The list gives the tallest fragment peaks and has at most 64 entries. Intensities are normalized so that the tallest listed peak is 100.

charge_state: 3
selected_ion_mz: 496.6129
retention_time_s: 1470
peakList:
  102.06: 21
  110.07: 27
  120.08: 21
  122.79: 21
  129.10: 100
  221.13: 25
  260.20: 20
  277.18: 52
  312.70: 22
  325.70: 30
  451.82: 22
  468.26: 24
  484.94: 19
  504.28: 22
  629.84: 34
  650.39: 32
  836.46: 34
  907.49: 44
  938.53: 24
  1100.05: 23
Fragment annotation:
y(2): 260.20
y(5): 650.39
y(5)++: 325.70
y(7): 836.46
y(8): 907.49
b(4): 468.26
y(1)-H2O: 129.10
internal FDKI: 504.28
immonium E: 102.06
immonium H: 110.07
immonium F: 120.08
Suggested sequence: TKHTIAGEFDKIK (confidence 99%)
Modifications: none; Explained intensity: 61%; Bonds covered: 5 of 12; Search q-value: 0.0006; Species: Eubacterium maltosivorans; Measured neutral mass: 1486.817 Da

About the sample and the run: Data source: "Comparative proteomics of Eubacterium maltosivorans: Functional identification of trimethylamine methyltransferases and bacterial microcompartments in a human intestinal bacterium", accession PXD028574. Origin (species): Eubacterium maltosivorans. Recorded for this sample: material: cells; medium: basal medium with 2.5 g/L peptone and 2.5 g/L yeast extract; treatment: carnitine; dose: 20 mM; time: late exponential phase. Proteins were proteolysed with trypsin. The spectra come from Orbitrap Exploris 480, and fragmentation was by HCD.